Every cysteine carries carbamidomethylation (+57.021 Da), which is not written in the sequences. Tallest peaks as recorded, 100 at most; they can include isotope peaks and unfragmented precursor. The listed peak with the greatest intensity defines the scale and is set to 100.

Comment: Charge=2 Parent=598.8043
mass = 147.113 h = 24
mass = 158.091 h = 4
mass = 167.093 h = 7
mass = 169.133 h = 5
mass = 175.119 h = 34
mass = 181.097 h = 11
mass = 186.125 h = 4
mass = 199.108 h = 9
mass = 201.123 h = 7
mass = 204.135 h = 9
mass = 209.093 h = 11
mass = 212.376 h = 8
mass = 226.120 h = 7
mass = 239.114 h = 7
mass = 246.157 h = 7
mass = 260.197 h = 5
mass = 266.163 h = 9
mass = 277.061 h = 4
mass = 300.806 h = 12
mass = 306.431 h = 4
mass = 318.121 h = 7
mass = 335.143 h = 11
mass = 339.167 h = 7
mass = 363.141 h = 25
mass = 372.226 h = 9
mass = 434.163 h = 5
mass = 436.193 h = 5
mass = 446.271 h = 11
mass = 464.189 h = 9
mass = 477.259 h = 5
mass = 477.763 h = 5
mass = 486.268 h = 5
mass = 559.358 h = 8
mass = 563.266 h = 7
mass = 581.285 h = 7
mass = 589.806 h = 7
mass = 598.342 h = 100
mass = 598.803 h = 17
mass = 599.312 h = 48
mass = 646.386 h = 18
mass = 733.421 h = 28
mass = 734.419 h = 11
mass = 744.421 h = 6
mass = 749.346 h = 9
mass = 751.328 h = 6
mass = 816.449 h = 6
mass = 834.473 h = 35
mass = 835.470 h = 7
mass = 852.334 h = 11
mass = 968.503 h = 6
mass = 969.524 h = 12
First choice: (pyro)-QNHTSSISIAR, 0.99
Modifications: cyclisation to pyroglutamate on the N-terminus; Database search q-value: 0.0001; Observed mass: 1195.594 Da; Order not shown by the fragments: Q1-N2, S8-I9
Peak labels:
y1	175.119
y2	246.157
y4	446.271
y5	559.358
y6	646.386
y7	733.421
y8	834.473
y9^2+	486.268
b3	363.141
b4	464.189
b7	751.328
y1-17	158.091
y8-18	816.449
y9-18^2+	477.259
a3	335.143
a4	436.193
p-18^2+	589.806
p^2+	598.803
internal-SI	201.123
internal-HT	239.114
y9-18^2+ 13C	477.763
y7 13C	734.419
y8 13C	835.470

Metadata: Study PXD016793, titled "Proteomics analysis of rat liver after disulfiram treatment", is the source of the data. Sample species: Rattus norvegicus. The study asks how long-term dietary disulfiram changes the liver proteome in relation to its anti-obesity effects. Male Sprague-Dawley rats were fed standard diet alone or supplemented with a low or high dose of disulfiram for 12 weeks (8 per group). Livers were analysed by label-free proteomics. The sample was digested using trypsin. Recorded with HCD fragmentation (instrument: Q Exactive).